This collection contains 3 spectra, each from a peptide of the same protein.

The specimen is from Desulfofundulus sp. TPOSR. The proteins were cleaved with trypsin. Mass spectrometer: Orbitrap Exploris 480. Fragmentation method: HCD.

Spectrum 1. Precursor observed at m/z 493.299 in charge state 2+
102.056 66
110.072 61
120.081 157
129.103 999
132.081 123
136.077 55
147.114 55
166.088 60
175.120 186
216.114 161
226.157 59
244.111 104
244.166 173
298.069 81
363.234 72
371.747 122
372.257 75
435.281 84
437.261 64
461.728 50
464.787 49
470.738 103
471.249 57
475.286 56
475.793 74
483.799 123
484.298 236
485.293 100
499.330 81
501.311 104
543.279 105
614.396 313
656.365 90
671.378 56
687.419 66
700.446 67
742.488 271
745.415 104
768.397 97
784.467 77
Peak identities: 147.114 y1 | 244.166 y2 | 372.257 y3 | 501.311 y4 | 614.396 y5 | 742.488 y6 | 371.747 y6++ | 464.787 y7++ | 244.111 b2 | 485.293 b4 | 129.103 y1-H2O | 226.157 y2-H2O | 363.234 y6-NH3++ | 216.114 a2 | 484.298 parent-H2O++ | 499.330 int KLEK | 102.056 immonium E
Candidate: GWKLEKPK - 99%

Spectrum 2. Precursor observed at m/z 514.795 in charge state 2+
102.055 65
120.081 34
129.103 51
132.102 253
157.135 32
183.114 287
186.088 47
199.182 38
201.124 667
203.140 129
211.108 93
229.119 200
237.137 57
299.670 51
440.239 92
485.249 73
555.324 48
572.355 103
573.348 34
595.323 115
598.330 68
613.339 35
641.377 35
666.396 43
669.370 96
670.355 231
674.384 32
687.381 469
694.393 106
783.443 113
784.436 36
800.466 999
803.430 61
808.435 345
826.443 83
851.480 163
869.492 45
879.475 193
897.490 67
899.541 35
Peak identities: 132.102 y1 | 203.140 y2 | 572.355 y5 | 687.381 y6 | 800.466 y7 | 899.541 y8 | 229.119 b2 | 613.339 b5 | 826.443 b7 | 897.490 b8 | 555.324 y5-NH3 | 669.370 y6-H2O | 670.355 y6-NH3 | 783.443 y7-NH3 | 211.108 b2-H2O | 595.323 b5-H2O | 694.393 b6-H2O | 808.435 b7-H2O | 879.475 b8-H2O | 440.239 b8-H2O++ | 102.055 a1 | 201.124 a2 | 869.492 a8 | 186.088 int NA | 485.249 int DRVN
Candidate: EVIDRVNAL - 99%

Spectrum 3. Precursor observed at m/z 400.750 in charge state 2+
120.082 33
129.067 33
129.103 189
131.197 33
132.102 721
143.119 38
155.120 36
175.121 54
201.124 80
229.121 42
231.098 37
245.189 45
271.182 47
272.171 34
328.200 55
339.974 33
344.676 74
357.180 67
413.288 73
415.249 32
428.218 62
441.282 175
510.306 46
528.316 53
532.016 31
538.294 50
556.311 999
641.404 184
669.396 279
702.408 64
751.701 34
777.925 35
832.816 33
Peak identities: 132.102 y1 | 245.189 y2 | 271.182 b3 | 328.200 b4 | 441.282 b5 | 556.311 b6 | 669.396 b7 | 538.294 b6-H2O | 413.288 a5 | 528.316 a6 | 641.404 a7 | 129.067 int AG | 201.124 int ID-CO | 229.121 int ID | 357.180 int AGID
Candidate: KAAGIDII - 98%

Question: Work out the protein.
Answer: LL-diaminopimelate aminotransferase (dapL, A0A1M6BR64, Desulfofundulus thermosubterraneus).

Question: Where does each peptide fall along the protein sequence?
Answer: KAAGIDII (28-35), EVIDRVNAL (290-298), GWKLEKPK (314-321).

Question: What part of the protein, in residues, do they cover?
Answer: 25 of 392 amino acid residues (6%).